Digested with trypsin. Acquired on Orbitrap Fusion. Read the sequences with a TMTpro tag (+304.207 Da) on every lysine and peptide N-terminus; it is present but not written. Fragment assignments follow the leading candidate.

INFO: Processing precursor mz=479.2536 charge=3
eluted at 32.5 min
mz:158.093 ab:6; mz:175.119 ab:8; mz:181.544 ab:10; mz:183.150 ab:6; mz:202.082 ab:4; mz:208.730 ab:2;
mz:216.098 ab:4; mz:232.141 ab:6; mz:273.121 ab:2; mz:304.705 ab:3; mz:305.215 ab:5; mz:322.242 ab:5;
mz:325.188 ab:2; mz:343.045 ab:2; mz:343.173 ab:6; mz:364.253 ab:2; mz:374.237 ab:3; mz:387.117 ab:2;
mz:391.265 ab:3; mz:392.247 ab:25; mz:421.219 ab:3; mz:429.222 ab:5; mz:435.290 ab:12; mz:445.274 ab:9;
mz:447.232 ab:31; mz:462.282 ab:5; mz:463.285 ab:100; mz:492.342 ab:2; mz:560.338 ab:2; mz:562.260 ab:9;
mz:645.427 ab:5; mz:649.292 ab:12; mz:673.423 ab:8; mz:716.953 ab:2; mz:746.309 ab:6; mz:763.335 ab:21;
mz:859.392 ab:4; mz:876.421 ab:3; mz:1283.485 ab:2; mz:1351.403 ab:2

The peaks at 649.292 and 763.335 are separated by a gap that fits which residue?
Taking the difference yields 114.043, in agreement with asparagine (N), residue mass 114.043.

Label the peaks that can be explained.
* 463.285 = b2
* 447.232 = y4
* 392.247 = b1
* 763.335 = y7
* 649.292 = y6
* 435.290 = a2
* 562.260 = y5
* 445.274 = b2-H2O
* 673.423 = b4
* 175.119 = y1
* 746.309 = y7-NH3
* 343.173 = y3-NH3
* 232.141 = y2
* 158.093 = y1-NH3
* 645.427 = a4
* 429.222 = y4-H2O
* 305.215 = tag ion
* 859.392 = y8-NH3
* 202.082 = int NS
* 216.098 = int SQ
* 876.421 = y8
* 273.121 = y5-NH3++
* 364.253 = a1
* 560.338 = b3
* 325.188 = int PIN

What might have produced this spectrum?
{"SAPINSDSQGR": 0.99}

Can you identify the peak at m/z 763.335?
m/z 763.335 is assigned as y7, that is, the last 7 residues (NSDSQGR), charge 1+.